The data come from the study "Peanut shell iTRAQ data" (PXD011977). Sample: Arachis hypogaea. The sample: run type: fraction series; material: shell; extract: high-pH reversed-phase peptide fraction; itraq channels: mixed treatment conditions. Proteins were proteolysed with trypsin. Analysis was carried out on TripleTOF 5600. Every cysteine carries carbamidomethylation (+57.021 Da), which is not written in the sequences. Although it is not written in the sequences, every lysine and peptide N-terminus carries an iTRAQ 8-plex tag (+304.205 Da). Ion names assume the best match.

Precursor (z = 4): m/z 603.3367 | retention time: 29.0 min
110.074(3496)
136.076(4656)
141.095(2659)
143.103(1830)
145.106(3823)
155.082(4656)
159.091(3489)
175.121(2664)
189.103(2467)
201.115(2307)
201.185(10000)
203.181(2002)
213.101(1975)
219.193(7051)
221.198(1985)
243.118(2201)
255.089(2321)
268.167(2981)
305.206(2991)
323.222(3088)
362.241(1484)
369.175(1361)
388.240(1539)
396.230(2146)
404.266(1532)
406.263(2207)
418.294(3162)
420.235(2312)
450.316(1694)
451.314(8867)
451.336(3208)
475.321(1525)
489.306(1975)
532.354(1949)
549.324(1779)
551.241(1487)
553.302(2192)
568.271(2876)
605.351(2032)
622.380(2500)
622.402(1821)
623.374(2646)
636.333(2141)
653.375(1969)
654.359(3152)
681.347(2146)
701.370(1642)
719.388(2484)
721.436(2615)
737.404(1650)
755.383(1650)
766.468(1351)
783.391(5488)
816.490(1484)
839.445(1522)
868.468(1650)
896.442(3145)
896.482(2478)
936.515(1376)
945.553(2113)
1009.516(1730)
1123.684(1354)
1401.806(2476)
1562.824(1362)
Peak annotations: 406.263 (b1), 451.314 (y1), 553.302 (b2), 605.351 (y3-NH3), 622.380 (y3), 636.333 (b3-H2O), 654.359 (b3), 719.388 (b4-CH4SO), 783.391 (b4), 896.482 (b5), 1401.806 (y11)
Best match: TM(ox)TEIIPGLQGDIVGNK
Confidence in the match: very likely, 90%
Modifications: oxidation on M2 | Elemental formula: C91[13C]14H180N26[15N]2O33S | Theoretical neutral mass: 2409.3399 Da | Intensity explained: 21% | Cleavages seen: 8 of 16 | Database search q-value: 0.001 | Order not shown by the fragments: P7-V14, G15-N16